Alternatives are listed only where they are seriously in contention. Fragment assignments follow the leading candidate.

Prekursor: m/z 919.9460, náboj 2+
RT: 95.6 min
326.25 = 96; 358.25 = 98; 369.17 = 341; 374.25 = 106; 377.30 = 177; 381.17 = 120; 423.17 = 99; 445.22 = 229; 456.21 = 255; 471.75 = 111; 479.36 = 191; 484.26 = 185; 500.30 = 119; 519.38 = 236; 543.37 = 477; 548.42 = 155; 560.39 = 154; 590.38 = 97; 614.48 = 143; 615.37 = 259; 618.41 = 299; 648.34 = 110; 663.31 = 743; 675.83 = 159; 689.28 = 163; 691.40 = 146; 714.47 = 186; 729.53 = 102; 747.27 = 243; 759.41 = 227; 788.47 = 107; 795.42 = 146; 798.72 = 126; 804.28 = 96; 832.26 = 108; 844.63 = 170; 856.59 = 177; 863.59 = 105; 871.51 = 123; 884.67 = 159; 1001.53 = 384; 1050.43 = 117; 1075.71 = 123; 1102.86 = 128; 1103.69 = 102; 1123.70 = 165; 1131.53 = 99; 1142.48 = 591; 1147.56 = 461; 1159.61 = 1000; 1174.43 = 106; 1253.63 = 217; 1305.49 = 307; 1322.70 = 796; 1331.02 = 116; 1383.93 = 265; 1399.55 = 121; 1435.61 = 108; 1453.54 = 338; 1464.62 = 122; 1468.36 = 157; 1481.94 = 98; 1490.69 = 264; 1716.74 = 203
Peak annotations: 369.17 [y3], 456.21 [y4], 500.30 [b5-17], 543.37 [y5], 614.48 [y6], 663.31 [b6-17], 729.53 [y7], 884.67 [y17^2], 1001.53 [y10], 1159.61 [y12], 1322.70 [y13], 1435.61 [y14]
ID: AFANIYGTTNGDASSPPR (almost certain, 99%)
Molecular formula: C79H119N23O28; Precursor error: +9.8 ppm; Backbone bonds with an ion: 10 of 17; Order taken from the database: F2-N4, G7-T8, T9-G11, P16-R18

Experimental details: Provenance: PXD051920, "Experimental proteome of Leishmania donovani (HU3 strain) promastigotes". The sample comes from Leishmania donovani. Experimental condition: strain: HU3; material: promastigote cells; time: mid-logarithmic growth phase; medium: RPMI with 10% fetal bovine serum and hemin. Digestion protease: trypsin. Recorded on LTQ Orbitrap Velos. Expect fragment mass errors of up to 0.5 m/z.